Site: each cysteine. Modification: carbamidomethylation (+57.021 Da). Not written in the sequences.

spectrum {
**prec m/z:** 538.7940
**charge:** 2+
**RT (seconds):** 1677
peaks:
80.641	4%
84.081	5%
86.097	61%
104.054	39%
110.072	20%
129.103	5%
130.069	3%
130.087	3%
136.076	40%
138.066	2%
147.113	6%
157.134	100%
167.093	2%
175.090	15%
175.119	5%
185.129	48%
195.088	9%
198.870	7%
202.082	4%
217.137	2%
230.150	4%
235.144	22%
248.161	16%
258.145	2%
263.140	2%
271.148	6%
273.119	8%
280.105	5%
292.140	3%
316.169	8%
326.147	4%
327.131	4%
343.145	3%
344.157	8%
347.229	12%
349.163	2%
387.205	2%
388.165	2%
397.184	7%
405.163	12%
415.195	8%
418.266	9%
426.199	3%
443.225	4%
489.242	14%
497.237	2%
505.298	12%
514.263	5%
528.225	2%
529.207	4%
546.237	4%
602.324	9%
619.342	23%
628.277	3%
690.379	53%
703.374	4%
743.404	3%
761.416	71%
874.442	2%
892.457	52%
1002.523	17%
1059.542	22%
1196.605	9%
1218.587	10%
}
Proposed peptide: AIMAANSAVTK
Est. probability: 99%
Competing matches: none close
Chemical formula: C45H81N13O15S
Calculated mass: 1075.5696 Da
Error: +3.6 ppm
Backbone bonds with an ion: 9 of 10
Precursor neutral mass: 1075.573 Da
Peak labels: 147.113 [y1+], 248.161 [y2+], 347.229 [y3+], 418.266 [y4+], 505.298 [y5+], 619.342 [y6+], 690.379 [y7+], 761.416 [y8+], 892.457 [y9+], 185.129 [b2+], 316.169 [b3+], 387.205 [b4+], 129.103 [y1-H2O+], 130.087 [y1-NH3+], 230.150 [y2-H2O+], 743.404 [y8-H2O+], 874.442 [y9-H2O+], 157.134 [a2+], 202.082 [int NS], 258.145 [int SAV], 273.119 [int ANS], 344.157 [int AANS], 388.165 [int MAAN], 84.081 [Imm-K-NH3], 86.097 [Imm-L/I], 104.054 [Imm-M]

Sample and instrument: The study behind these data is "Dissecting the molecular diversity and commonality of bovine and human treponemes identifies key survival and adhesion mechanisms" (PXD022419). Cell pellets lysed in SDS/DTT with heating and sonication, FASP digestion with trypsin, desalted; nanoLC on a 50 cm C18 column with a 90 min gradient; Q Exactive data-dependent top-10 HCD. Recorded for this sample: organism: Treponema phagedenis; material: cell pellet. Digestion: trypsin. Instrument for these spectra: Q Exactive.